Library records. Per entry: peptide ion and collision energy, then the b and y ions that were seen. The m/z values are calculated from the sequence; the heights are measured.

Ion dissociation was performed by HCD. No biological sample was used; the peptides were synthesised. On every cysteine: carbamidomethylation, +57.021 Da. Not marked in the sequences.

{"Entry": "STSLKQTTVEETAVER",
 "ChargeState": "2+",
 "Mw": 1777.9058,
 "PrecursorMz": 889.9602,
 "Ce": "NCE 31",
 "mzs": [175.119, 276.119, 389.203, 517.298, 575.315, 645.357, 695.862, 704.357, 746.404, 752.404, 795.920, 833.400, 932.468, 1033.516, 1134.564, 1262.622, 1390.717],
 "intensities": [7, 19, 7, 7, 5, 25, 41, 14, 6, 14, 15, 28, 23, 34, 82, 100, 24],
 "ion": ["y1", "b3", "b4", "b5", "y5", "b6", "y12^2", "y6", "b7", "y13^2", "y14^2", "y7", "y8", "y9", "y10", "y11", "y12"]}

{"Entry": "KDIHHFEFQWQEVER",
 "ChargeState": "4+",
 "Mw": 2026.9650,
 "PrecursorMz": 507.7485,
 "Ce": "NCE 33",
 "mzs": [175.119, 202.119, 244.129, 304.162, 316.169, 357.213, 389.703, 403.230, 423.709, 454.225, 494.272, 527.759, 532.273, 591.788, 631.331, 660.331, 684.828, 748.857, 778.399, 813.378, 846.410, 907.442, 1054.510, 1182.569],
 "intensities": [27, 2, 3, 16, 3, 3, 5, 38, 1, 27, 12, 37, 100, 63, 10, 41, 8, 3, 6, 1, 8, 10, 9, 6],
 "ion": ["y1", "y3^2", "b2", "y2", "b5^2", "b3", "b6^2", "y3", "y6^2", "b7^2", "b4", "b8^2", "y4", "b9^2", "b5", "y5", "b10^2", "b11^2", "b6", "b12^2", "y6", "b7", "b8", "b9"]}

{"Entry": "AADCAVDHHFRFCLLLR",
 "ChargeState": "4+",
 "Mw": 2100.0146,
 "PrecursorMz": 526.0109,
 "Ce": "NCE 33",
 "mzs": [143.081, 175.119, 258.108, 288.203, 421.238, 466.924, 489.289, 505.266, 514.371, 538.289, 561.968, 562.823, 615.312, 631.353, 653.654, 677.333, 699.882, 757.396, 806.930, 821.470, 842.449, 922.464],
 "intensities": [36, 26, 7, 2, 6, 23, 6, 9, 2, 16, 35, 35, 55, 57, 61, 27, 100, 81, 58, 6, 69, 9],
 "ion": ["b2", "y1", "b3", "y2", "y9^3", "y10^3", "y7^2", "y11^3", "y4", "y12^3", "y13^3", "y8^2", "y14^3", "y9^2", "y15^3", "y16^3", "y10^2", "y11^2", "y12^2", "y6", "y13^2", "y14^2"]}

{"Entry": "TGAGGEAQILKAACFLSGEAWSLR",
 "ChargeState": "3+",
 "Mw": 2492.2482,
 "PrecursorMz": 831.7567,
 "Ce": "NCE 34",
 "mzs": [159.076, 175.119, 230.114, 287.135, 288.203, 375.235, 561.314, 632.352, 672.295, 761.394, 785.379, 798.404, 818.416, 898.463, 905.448, 1011.035, 1018.532, 1132.578, 1165.600, 1168.632, 1325.631, 1328.663, 1396.668, 1467.705],
 "intensities": [57, 45, 17, 7, 11, 10, 21, 22, 8, 12, 11, 10, 38, 8, 100, 9, 39, 11, 24, 9, 18, 10, 22, 20],
 "ion": ["b2", "y1", "b3", "b4", "y2", "y3", "y4", "y5", "b8", "y6", "b9", "y14^2", "y7", "b10", "y8", "y18^2", "y9", "y21^2", "y10", "b13", "y11", "b14", "y12", "y13"]}

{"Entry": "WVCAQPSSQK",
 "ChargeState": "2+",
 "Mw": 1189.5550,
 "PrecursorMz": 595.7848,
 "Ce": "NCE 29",
 "mzs": [147.113, 275.171, 286.155, 362.203, 446.186, 453.211, 517.223, 546.288, 645.281, 674.347, 745.384, 905.415, 1004.483],
 "intensities": [6, 2, 20, 2, 9, 3, 3, 72, 3, 6, 22, 100, 16],
 "ion": ["y1", "y2", "b2", "y3", "b3", "y8^2", "b4", "y5", "b5", "y6", "y7", "y8", "y9"]}

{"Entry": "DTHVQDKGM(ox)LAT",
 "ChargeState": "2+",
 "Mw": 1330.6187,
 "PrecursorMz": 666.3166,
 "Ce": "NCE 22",
 "mzs": [120.066, 191.103, 217.082, 304.187, 354.141, 451.222, 453.209, 508.244, 514.727, 558.279, 571.269, 581.268, 606.788, 608.803, 636.339, 696.295, 751.365, 824.390, 879.424, 978.492, 1028.447, 1141.531],
 "intensities": [1, 1, 1, 2, 8, 1, 12, 1, 5, 21, 27, 5, 100, 18, 2, 4, 4, 2, 11, 7, 3, 1],
 "ion": ["y1", "y2", "b2", "y3", "b3", "y4", "b4", "y5", "b9^2", "y10^2", "b10^2", "b5", "b11^2", "y11^2", "y6", "b6", "y7", "b7", "y8", "y9", "b9", "b10"]}